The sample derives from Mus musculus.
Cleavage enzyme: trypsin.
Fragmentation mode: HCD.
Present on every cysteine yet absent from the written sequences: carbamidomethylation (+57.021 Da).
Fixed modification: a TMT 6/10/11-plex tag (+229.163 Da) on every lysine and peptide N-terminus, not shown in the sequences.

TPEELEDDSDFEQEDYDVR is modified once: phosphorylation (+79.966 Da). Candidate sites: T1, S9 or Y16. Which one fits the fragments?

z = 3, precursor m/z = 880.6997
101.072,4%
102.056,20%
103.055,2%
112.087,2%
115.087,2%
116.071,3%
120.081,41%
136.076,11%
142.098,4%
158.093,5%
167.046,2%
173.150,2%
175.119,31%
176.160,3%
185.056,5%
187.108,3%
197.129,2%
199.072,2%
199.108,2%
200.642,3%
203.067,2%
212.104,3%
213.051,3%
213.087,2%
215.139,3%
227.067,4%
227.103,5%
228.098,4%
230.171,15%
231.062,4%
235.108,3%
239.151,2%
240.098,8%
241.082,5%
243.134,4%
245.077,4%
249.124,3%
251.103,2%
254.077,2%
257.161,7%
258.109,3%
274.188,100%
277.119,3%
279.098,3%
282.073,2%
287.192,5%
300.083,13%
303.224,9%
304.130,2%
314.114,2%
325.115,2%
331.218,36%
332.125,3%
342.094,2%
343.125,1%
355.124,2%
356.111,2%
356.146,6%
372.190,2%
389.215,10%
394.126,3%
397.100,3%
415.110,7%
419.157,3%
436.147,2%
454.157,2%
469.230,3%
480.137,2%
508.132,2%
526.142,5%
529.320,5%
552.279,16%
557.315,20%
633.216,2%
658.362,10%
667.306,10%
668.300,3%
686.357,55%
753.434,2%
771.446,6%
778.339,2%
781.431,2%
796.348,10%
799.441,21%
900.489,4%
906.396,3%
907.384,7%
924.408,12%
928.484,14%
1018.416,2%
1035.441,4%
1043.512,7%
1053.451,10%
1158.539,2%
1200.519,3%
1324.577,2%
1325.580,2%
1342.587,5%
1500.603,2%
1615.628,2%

The peptide is TPEELEDDS[Phospho]DFEQEDYDVR; the site is S9. The observation of y4 at 552.279, y5 at 667.306 and y7 at 924.408 is consistent with S9 and inconsistent with Y16. The modification must be on S9, not on T1, to fit b1 at 331.218, b4 at 686.357 and b5 at 799.441.

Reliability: very high
What each peak is:
274.19  y2
686.36  b4
120.08  immonium F
331.22  b1
175.12  y1
799.44  b5
102.06  immonium E
557.32  b3
552.28  y4
230.17  tag ion
928.48  b6
924.41  y7
136.08  immonium Y
667.31  y5
796.35  y6
658.36  a4
1053.45  y8
389.22  y3
303.22  a1
240.10  int. EQ-H2O
1043.51  b7
907.38  y7-NH3
257.16  y2-NH3
771.45  a5
356.15  int. PEE
158.09  y1-NH3
1342.59  b10-H3PO4
529.32  a3
227.10  int. PE
227.07  int. ED-H2O
231.06  int. DD
1035.44  y8-H2O
243.13  int. EL
101.07  immonium Q
245.08  int. ED
900.49  a6
258.11  int. EQ
277.12  int. FE
1200.52  y9
279.10  int. DY
906.40  y7-H2O
215.14  int. EL-CO
394.13  int. DYD
469.23  int. PEEL
249.12  int. FE-CO
781.43  b5-H2O
251.10  int. DY-CO
372.19  y3-NH3
778.34  y6-H2O
112.09  immonium R-NH3
1158.54  b8
199.11  int. PE-CO
203.07  int. DD-CO